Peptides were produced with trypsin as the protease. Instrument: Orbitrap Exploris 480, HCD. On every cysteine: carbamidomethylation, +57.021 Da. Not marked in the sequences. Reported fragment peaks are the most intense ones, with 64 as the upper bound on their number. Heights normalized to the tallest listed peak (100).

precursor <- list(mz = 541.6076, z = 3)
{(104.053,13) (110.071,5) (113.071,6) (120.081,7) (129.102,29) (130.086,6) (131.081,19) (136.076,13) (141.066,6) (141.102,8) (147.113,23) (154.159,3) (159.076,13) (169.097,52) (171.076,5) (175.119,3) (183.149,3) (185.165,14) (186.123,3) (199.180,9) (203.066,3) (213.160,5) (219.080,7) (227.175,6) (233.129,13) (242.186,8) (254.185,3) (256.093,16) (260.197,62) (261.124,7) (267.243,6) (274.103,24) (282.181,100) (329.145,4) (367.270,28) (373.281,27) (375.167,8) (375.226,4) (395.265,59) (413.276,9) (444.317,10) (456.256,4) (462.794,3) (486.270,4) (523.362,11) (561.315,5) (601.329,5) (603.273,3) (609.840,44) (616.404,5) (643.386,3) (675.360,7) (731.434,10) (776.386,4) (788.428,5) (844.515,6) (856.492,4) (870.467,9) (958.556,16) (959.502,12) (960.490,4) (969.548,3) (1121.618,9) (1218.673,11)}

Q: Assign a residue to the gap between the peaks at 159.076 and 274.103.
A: Gap of 115.027 observed, consistent with residue mass 115.027 for aspartate (D).

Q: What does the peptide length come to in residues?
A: 14 residues long.

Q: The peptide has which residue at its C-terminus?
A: The residue is lysine (K).

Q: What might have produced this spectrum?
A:
- ASDMPYNIDLKDLK (0.99)

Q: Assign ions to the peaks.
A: 104.053 -> imm. M; 129.102 -> y1-H2O; 130.086 -> y1-NH3; 131.081 -> a2; 136.076 -> imm. Y; 141.066 -> b2-H2O; 147.113 -> y1; 159.076 -> b2; 242.186 -> y2-H2O; 256.093 -> b3-H2O; 260.197 -> y2; 274.103 -> b3; 375.167 -> internal PYN; 375.226 -> y3; 561.315 -> y9++; 601.329 -> y10-NH3++; 603.273 -> internal PYNID; 609.840 -> y10++; 616.404 -> y5; 675.360 -> y11++; 731.434 -> y6; 776.386 -> y13++; 844.515 -> y7; 958.556 -> y8; 1121.618 -> y9; 1218.673 -> y10

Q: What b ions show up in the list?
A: b2 and b3.

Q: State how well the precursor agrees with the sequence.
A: By calculation the m/z is 541.6080, which means an error of -0.7 ppm.

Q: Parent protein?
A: DUF4836 family protein (DWX27_12480, A0AAQ0LM89, Bacteroides intestinalis), residues 227 to 240.